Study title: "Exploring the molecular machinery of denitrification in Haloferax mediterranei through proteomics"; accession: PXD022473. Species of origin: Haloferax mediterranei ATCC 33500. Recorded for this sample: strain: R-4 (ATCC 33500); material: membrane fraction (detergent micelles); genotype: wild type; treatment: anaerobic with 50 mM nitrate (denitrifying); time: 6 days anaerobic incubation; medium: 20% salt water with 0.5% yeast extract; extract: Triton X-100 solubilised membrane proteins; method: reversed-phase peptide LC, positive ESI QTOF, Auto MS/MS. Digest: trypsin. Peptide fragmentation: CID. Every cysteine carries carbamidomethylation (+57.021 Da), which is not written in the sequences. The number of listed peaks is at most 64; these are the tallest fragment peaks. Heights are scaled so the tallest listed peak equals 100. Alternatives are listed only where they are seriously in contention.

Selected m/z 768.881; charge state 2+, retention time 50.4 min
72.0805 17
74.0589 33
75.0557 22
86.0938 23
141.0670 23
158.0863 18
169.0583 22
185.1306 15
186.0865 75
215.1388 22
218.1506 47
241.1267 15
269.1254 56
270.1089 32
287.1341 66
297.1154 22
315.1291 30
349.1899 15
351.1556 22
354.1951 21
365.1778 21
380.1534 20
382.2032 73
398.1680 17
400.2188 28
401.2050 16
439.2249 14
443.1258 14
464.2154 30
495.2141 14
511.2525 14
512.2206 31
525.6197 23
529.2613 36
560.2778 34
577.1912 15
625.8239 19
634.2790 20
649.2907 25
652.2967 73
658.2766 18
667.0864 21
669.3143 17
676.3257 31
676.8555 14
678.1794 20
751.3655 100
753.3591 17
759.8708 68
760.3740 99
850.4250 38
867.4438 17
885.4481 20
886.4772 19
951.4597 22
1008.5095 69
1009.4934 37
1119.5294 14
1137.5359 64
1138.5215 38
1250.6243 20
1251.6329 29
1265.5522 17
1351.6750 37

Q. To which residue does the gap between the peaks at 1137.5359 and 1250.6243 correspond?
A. Spacing 113.0884 -> leucine or isoleucine (L/I), residue mass 113.0841.

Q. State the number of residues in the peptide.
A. It has 15 residues.

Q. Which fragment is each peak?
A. 218.15 is y2, 349.19 is y3, 464.22 is y4, 652.30 is y6, 751.37 is y7, 850.43 is y8, 1008.51 is y10, 1137.54 is y11, 1250.62 is y12, 625.82 is y12^2+, 1351.68 is y13, 186.09 is b2, 287.13 is b3, 400.22 is b4, 529.26 is b5, 634.28 is y6-H2O, 1119.53 is y11-H2O, 560.28 is y11-H2O^2+, 169.06 is b2-NH3, 269.13 is b3-H2O, 270.11 is b3-NH3, 382.20 is b4-H2O, 511.25 is b5-H2O, 669.31 is b7-H2O, 867.44 is b9-H2O, 759.87 is parent-H2O^2+, 760.37 is parent-NH3^2+, 215.14 is internal TL, 401.21 is internal TLEG, 72.08 is imm V, 74.06 is imm T, 86.09 is imm L/I, 1251.63 is y12 isotope

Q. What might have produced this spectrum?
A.
* GQTLEGTVVSTDMAK [99%]

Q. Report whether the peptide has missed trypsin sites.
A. No.